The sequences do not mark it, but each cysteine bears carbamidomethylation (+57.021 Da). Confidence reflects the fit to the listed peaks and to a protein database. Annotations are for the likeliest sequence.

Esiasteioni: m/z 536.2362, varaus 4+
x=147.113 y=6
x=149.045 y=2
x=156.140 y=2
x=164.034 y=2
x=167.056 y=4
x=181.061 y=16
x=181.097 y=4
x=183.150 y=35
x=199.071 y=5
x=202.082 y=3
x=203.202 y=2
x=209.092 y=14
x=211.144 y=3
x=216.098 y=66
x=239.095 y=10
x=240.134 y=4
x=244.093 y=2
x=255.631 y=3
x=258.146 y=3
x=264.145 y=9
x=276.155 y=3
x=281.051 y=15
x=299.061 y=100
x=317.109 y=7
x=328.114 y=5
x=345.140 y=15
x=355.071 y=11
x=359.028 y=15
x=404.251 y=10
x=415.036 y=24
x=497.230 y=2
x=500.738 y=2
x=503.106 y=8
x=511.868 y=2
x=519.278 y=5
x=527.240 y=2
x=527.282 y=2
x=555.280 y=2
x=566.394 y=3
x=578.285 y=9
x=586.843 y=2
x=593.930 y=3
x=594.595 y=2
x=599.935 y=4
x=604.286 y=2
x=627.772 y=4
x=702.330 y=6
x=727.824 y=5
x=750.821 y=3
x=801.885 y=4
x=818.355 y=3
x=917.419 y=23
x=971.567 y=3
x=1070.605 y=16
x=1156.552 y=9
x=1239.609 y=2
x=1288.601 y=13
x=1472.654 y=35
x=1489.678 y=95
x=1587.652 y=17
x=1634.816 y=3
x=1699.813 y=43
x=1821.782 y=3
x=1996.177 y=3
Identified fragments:
147.113  y1
183.150  internal-PI-CO
199.071  b2-NH3
202.082  internal-SN
211.144  internal-PI
216.098  b2
244.093  internal-DQ
258.146  y2-H2O
276.155  y2
317.109  internal-SND
328.114  b3-NH3
345.140  b3
404.251  y3
519.278  y4
527.282  a5
555.280  b5
599.935  y15(3+)
627.772  y10-NH3(2+)
750.821  y12(2+)
801.885  y14-H3PO4(2+)
818.355  y7-H3PO4
917.419  y8-H3PO4
1288.601  y11-H3PO4
1489.678  y13-H3PO4
1587.652  y13
1699.813  y15-H3PO4
Candidate peptides:
1) SQEPISNDQKVS(+79.97)DDDKEK	strong, 90%
Elemental formula: C83H137N24O40P; Calculated monoisotopic mass: 2140.9162 Da; Precursor mass error: -0.2 ppm; Intensity explained: 52%; Bonds covered: 8 of 17; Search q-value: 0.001; Protein: Protein LYRIC (Mtdh, Q80WJ7); Location: 412-429; Observed mass: 2140.916 Da; Residues the ladder does not order: S1-Q2, P4-I5, N7-D14

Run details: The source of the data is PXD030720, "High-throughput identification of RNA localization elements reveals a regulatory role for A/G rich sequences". Sampled organism(s): Mus musculus. The sample: material: RNA pull-down eluate from differentiated neuronal cell lysate; extract: desthiobiotinylated RNA affinity purification. Proteins were subjected to digestion with trypsin. The instrument was Q Exactive HF. The peak lists were processed by MaxQuant, which moves fragments of known charge to their 1+ m/z.